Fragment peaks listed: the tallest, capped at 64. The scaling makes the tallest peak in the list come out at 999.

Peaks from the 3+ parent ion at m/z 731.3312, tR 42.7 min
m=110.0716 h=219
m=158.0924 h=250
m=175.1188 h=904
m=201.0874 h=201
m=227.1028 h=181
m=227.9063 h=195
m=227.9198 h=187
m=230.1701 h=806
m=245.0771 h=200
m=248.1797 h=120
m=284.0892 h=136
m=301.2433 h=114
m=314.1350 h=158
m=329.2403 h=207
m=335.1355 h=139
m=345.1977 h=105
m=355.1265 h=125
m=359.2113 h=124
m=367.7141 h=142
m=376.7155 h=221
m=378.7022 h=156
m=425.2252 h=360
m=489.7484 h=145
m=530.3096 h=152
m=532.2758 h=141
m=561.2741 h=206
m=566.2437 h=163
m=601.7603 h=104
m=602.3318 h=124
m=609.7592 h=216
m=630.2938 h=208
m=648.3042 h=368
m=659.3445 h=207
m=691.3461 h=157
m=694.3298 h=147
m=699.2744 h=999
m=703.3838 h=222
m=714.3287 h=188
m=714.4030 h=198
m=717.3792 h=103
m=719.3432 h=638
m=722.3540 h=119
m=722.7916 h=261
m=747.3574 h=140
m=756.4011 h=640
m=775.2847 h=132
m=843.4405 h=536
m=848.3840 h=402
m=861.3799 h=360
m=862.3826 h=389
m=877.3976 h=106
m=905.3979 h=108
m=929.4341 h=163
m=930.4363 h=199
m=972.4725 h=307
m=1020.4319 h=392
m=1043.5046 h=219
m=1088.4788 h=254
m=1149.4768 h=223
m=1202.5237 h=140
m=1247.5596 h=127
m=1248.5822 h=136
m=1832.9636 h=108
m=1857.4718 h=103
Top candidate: (tmt)-ESDSAEGDEAESPEQQVR
Assignment confidence: 99%
Mods: a TMT 6/10/11-plex tag on the N-terminus
Monoisotopic mass: 2190.9716 Da
Error: +0.1 ppm
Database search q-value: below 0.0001
Source protein: DENN domain-containing protein 1A (DENND1A, Q8TEH3)
Residues: 535-552
Protein's organism: Homo sapiens
Precursor neutral mass: 2190.972 Da
Stretches of unproven order: S2-D3, Q15-V17
Explained peaks:
175.1188 → y1+
530.3096 → y4+
659.3445 → y5+
756.4011 → y6+
378.7022 → y6++
843.4405 → y7+
972.4725 → y8+
1043.5046 → y9+
359.2113 → b1+
561.2741 → b3+
648.3042 → b4+
719.3432 → b5+
848.3840 → b6+
905.3979 → b7+
1020.4319 → b8+
1149.4768 → b9+
158.0924 → y1-NH3+
630.2938 → b4-H2O+
1202.5237 → b10-H2O+
691.3461 → a5+
314.1350 → int ESP
230.1701 → cleaved tag

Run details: Organism(s): Homo sapiens. Enzymatic digestion was performed using trypsin. Fragmentation was carried out by HCD.